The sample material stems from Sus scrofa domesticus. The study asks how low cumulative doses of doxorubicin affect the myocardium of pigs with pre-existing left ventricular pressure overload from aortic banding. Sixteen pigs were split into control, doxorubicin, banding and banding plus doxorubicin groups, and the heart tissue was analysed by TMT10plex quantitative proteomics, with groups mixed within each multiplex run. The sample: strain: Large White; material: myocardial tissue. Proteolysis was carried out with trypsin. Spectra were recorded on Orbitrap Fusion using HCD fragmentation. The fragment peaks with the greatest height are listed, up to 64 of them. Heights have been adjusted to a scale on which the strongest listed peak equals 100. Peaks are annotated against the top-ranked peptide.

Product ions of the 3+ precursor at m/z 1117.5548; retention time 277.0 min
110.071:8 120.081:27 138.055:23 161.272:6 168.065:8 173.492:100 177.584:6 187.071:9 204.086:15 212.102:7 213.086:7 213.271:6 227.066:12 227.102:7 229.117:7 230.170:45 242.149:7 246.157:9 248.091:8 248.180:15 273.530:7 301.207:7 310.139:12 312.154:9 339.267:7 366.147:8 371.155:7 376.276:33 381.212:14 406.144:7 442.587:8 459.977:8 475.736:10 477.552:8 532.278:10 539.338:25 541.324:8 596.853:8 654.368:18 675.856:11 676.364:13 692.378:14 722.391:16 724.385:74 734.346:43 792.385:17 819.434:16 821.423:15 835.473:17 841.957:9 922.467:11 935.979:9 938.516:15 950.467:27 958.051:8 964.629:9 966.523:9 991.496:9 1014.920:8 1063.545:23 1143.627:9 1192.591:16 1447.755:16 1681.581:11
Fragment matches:
mz,ion
120.081,imm(F)
230.170,cleaved tag
310.139,internal PPD
312.154,internal PDV
366.147,internal M(ox)FA
376.276,y1
475.736,b5++
532.278,b6++
539.338,y2
654.368,y3
675.856,y10++
676.364,y10++ isotope
692.378,b3
724.385,y11++
734.346,b9++
821.423,b4
922.467,a5
938.516,y6
950.467,b5
1063.545,b6
1192.591,b7
1447.755,y11
Assignment: (tmt)-FSK(succ)EEIEQM(ox)FAAFPPDVTGNLDYK(tmt) (confidence 90%)
PTMs: a TMT 6/10/11-plex tag on the N-terminus, succinylation on K3, oxidation on M9 and a TMT 6/10/11-plex tag on K24 | Bond coverage: 12 of 23 | Neutral mass: 3349.643 Da